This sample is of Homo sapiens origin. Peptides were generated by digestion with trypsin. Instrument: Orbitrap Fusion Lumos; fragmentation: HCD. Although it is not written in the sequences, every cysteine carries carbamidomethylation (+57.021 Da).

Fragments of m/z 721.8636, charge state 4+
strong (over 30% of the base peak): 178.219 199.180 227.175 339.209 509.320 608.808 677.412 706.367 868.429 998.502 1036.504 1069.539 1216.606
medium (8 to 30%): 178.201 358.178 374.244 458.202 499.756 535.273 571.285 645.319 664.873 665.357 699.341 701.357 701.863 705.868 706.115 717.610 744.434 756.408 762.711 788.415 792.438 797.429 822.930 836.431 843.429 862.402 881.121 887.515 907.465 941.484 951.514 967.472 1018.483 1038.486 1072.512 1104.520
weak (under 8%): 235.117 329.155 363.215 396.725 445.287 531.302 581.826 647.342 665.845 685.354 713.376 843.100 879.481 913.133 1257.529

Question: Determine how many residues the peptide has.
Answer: The peptide is 24 residues long.

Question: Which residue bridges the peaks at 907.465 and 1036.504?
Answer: Observed difference: 129.039. Matching residue: glutamate (E). Residue mass: 129.043.

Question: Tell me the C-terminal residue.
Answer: That is lysine (K).

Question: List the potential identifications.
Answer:
- M[Oxidation]PLK[GG]TLHPLLEDGCIEDDPAPHKK [99%]

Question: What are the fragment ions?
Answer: y4 at 509.32, y6 at 677.41, y6(2+) at 339.21, y7 at 792.44, y7(2+) at 396.73, y8 at 907.47, y9 at 1036.50, y15(2+) at 862.40, y17(2+) at 967.47, y17(3+) at 645.32, y21(3+) at 843.10, y23(3+) at 913.13, b3 at 358.18, b7 at 951.51, b13(2+) at 788.42, b14(2+) at 868.43, b18(2+) at 1104.52, b6-NH3 at 797.43, b7-CH4SO at 887.52, b17-NH3(2+) at 1038.49, p-CH4SO(4+) at 705.87, p-NH3(4+) at 717.61, internal-PHK at 363.22, internal-PAPHK at 531.30, p-CH4SO(4+) isotope at 706.12, p-CH4SO(4+) 2nd isotope at 706.37, y21(3+) isotope at 843.43